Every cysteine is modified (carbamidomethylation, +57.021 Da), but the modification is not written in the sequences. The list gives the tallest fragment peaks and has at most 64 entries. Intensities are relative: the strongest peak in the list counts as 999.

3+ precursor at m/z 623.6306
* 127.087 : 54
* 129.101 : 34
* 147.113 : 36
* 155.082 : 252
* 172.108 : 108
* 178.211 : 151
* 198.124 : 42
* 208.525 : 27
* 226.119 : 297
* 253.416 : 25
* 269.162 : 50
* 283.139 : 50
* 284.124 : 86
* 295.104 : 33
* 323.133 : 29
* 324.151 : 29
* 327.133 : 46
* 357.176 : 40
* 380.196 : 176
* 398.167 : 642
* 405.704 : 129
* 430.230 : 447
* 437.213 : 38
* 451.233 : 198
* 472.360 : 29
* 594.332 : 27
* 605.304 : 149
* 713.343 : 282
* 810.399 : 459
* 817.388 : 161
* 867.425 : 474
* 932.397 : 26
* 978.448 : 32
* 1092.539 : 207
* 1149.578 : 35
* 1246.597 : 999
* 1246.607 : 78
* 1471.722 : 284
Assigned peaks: 127.09 [PG-CO internal] | 129.10 [y1-H2O] | 147.11 [y1] | 155.08 [PG internal] | 198.12 [PQ-CO internal] | 226.12 [PQ internal] | 283.14 [GPQ internal] | 284.12 [PGE internal] | 327.13 [b4] | 357.18 [y7++] | 380.20 [PGPQ internal] | 398.17 [b5] | 405.70 [y8++] | 430.23 [y4] | 437.21 [PGPQG internal] | 451.23 [PGAPGA internal] | 713.34 [y7] | 810.40 [y8] | 867.43 [y9] | 978.45 [y10-NH3] | 1092.54 [y11] | 1246.61 [y13] | 1471.72 [y16]
Putative IDs:
  GDPGAPGAPGPQGPPGEPGEK, probability 0.90
Mods: none | Chemical formula: C80H121N23O29 | Monoisotopic mass: 1867.8701 Da | Intensity explained: 70% | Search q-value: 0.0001 | From protein: Collagen alpha-1(IV) chain (LOC113501210, A0A7E5WBL6) | Order not fixed by the main ion series: G1-G4, P6-A8, P9-G10, P11-Q12, P15-E17, P18-E20

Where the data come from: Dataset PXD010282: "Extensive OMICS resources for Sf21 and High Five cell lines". Species in the dataset: Spodoptera frugiperda and Trichoplusia ni. Sample conditions: strain: High Five; material: cells; extract: tryptic peptides, high pH reversed-phase prefractionated; method: MaxQuant Andromeda peak list, HCD FTMS. Peptides were generated by digestion with trypsin. Processing: isotope clusters collapsed and converted to charge 1; other peaks left as measured.